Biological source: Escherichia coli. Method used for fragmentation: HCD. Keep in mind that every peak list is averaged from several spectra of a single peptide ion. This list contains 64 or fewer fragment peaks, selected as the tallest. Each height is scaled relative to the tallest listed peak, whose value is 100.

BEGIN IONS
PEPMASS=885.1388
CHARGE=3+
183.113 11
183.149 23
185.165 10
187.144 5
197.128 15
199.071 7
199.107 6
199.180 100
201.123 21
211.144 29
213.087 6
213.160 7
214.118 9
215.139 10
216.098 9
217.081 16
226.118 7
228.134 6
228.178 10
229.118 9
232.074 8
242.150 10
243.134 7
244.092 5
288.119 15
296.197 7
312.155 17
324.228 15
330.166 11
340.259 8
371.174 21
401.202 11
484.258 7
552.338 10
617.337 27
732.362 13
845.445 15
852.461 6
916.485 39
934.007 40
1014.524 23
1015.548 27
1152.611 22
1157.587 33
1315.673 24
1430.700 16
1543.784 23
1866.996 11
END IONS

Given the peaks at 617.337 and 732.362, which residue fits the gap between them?
For a gap of 115.025, the match is aspartate (D), with residue mass 115.027.

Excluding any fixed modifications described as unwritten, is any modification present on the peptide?
Yes. Modification list: carbamidomethylation on C7.

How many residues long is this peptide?
Its length is 23 residues.

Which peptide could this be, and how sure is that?
* LLLSEAC(cam)PLILDYHVALDNAREK: confident

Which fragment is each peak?
617.337: y5+, 732.362: y6+, 845.445: y7+, 916.485: y8+, 1015.548: y9+, 1152.611: y10+, 1315.673: y11+, 1430.700: y12+, 1543.784: y13+, 1866.996: y16+, 934.007: y16++, 1157.587: y20++, 340.259: b3+, 199.180: a2+, 183.113: LS-H2O internal, 183.149: PL-CO internal, 199.071: SE-H2O internal, 201.123: LS internal, 211.144: PL internal, 217.081: SE internal, 229.118: LD internal, 232.074: AC(cam) internal, 288.119: SEA internal, 312.155: LSE-H2O internal, 324.228: PLI internal, 330.166: LSE internal, 371.174: C(cam)PL internal, 401.202: LSEA internal, 484.258: C(cam)PLI internal, 552.338: PLILD internal

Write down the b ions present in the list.
b3.